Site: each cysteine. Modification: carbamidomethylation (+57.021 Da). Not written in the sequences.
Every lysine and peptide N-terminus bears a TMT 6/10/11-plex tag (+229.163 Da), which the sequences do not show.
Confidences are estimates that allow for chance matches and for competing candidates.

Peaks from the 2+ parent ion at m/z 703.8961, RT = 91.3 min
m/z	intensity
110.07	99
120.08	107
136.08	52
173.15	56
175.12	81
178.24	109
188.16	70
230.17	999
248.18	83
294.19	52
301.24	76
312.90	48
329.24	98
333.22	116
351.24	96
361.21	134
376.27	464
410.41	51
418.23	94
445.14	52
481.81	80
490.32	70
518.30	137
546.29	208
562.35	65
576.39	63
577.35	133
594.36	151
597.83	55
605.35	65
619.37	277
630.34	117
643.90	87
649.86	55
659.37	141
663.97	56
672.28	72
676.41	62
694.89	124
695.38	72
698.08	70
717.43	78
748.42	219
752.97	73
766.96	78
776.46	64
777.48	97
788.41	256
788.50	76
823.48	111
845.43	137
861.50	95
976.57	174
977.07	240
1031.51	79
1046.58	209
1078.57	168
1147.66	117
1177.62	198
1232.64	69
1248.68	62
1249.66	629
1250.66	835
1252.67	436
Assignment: MGQLEGWK (high)
Molecular formula: C58[13C]8H105N13[15N]2O16S
Calculated monoisotopic mass: 1405.7794 Da
Explained intensity: 40%
Measured neutral mass: 1405.778 Da
Fragment annotation:
230.17: intact tag
333.22: a1
361.21: b1
376.27: y1
418.23: b2
518.30: a3
546.29: b3
562.35: y2
619.37: y3
659.37: b4
694.89: precursor-H2O++
695.38: precursor-NH3++
748.42: y4
788.41: b5
845.43: b6
861.50: y5
1031.51: b7
1046.58: y7

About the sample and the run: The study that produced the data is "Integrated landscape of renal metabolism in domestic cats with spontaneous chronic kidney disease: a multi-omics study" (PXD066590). Species of origin: Felis catus. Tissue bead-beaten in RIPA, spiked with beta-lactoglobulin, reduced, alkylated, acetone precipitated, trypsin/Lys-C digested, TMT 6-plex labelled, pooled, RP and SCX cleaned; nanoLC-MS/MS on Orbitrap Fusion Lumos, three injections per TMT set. Sample conditions: material: kidney medulla. Protein cleavage by trypsin. Spectra from Orbitrap Fusion Lumos.